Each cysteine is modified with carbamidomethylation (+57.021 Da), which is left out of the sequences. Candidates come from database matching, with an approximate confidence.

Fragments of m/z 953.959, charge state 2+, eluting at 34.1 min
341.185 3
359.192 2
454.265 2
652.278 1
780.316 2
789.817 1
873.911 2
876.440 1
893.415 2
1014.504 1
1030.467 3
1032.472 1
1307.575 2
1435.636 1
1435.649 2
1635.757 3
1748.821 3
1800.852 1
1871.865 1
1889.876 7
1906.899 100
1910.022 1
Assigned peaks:
780.316  y(6)
893.415  y(7) +L
1030.467  y(8) +H
1307.575  y(10) +NY
1435.636  y(11) +Q
1635.757  y(13) +SI
1748.821  y(14) +L
359.192  b(4)
1014.504  b(9)
341.185  b(4)-H2O
454.265  b(5)-H2O
1906.899  prec
Best candidate: SALSIQNYHLECNETK
Match confidence: very strong
Modified residues: only the fixed ones; Elemental formula: C80H127N23O29S; Calculated monoisotopic mass: 1905.8891 Da; Intensity explained: 87%; Bond coverage: 8 of 15; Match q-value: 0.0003; From protein: Spectrin beta chain, non-erythrocytic 1 (Sptbn1, Q62261); Species: Mus musculus; Measured neutral mass: 1905.903 Da; Specificity: one end was not made by the enzyme

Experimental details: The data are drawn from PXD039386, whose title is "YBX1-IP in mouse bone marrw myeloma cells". The sample was taken from Mus musculus. The sample: material: bone marrow myeloma cells; treatment: immunoprecipitation with anti-YBX1 antibody; extract: YBX1 immunoprecipitate, in-gel trypsin digest. For digestion, trypsin was used. The measurements used Q Exactive HF as the mass spectrometer and CID for fragmentation.